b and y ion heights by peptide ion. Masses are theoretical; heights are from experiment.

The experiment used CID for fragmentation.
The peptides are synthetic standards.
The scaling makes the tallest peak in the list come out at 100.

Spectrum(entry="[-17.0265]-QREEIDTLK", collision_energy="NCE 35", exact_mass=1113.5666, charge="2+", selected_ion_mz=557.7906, data=[(260.197,5,"y2"),(268.140,5,"b2"),(361.245,42,"y3"),(397.183,3,"b3"),(428.196,6,"b7++"),(476.271,8,"y4"),(526.226,13,"b4"),(589.356,9,"y5"),(639.310,11,"b5"),(718.398,4,"y6"),(754.337,100,"b6"),(847.441,7,"y7"),(855.384,33,"b7"),(968.468,40,"b8")])

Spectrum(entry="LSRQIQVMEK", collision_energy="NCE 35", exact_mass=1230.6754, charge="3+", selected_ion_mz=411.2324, data=[(147.113,11,"y1"),(201.123,8,"b2"),(243.145,4,"b4++"),(253.636,3,"y4++"),(276.155,10,"y2"),(299.687,18,"b5++"),(317.665,7,"y5++"),(357.224,5,"b3"),(363.716,54,"b6++"),(374.207,9,"y6++"),(407.196,3,"y3"),(438.236,9,"y7++"),(478.771,5,"b8++"),(485.283,17,"b4"),(506.264,94,"y4"),(516.287,35,"y8++"),(543.292,10,"b9++"),(559.803,100,"y9++"),(598.367,14,"b5"),(634.323,39,"y5"),(726.426,5,"b6"),(747.407,2,"y6")])

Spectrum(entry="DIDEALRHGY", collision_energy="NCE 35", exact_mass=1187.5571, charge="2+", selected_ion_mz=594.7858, data=[(182.081,12,"y1"),(229.118,12,"b2"),(239.103,17,"y2"),(344.145,17,"b3"),(358.696,10,"y6++"),(376.162,33,"y3"),(423.217,48,"y7++"),(473.188,12,"b4"),(475.738,43,"b8++"),(480.730,100,"y8++"),(504.249,69,"b9++"),(532.263,74,"y4"),(537.272,79,"y9++"),(544.225,24,"b5"),(645.347,67,"y5"),(657.309,7,"b6"),(716.384,69,"y6"),(813.410,79,"b7"),(845.426,38,"y7"),(950.469,36,"b8"),(960.453,83,"y8"),(1007.490,29,"b9")])

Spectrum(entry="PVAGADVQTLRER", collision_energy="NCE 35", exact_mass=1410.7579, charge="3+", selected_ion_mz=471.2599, data=[(197.128,4,"b2"),(268.166,1,"b3"),(451.264,6,"y7++"),(511.251,2,"b6"),(544.296,1,"y9++"),(573.347,7,"y4"),(608.326,100,"y11++"),(657.860,7,"y12++")])